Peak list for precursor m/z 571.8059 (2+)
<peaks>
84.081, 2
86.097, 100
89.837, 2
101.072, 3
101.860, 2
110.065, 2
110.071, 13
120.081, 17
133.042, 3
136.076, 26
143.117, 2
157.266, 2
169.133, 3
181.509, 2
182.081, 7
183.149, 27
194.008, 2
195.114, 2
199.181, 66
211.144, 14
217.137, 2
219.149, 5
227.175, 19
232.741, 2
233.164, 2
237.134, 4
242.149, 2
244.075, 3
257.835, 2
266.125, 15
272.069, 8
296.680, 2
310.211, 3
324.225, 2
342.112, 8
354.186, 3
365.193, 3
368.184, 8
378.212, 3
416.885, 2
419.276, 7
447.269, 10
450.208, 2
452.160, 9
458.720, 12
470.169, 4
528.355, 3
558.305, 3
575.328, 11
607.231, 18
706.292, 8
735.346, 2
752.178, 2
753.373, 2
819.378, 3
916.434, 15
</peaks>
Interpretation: LLPLVHQC(cam)Y, 99%
Molecular formula: C53H83N13O13S
Theoretical neutral mass: 1141.5954 Da
Precursor mass error: +1.6 ppm
Matched intensity: 80%
Residues whose order the peaks leave open: none
Assigned peaks:
86.097: imm. L/I
101.072: imm. Q
110.071: imm. H
133.042: imm. C(cam)
136.076: imm. Y
182.081: y1
183.149: int LP-CO
199.181: a2
211.144: int LP
227.175: b2
237.134: int VH
266.125: int HQ
310.211: int PLV
324.225: b3
342.112: y2
365.193: int VHQ
447.269: int PLVH
450.208: y7-NH3++
452.160: y3-H2O
458.720: y7++
470.169: y3
575.328: int PLVHQ
607.231: y4
706.292: y5
819.378: y6
916.434: y7

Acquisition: The sample is from Homo sapiens. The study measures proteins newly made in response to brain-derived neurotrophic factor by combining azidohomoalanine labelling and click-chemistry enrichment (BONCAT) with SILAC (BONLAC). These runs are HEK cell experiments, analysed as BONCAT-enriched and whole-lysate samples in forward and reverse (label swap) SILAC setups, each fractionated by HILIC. Sample conditions: material: cultured cells; fraction: HILIC fraction 5. Fragment ions were generated by HCD.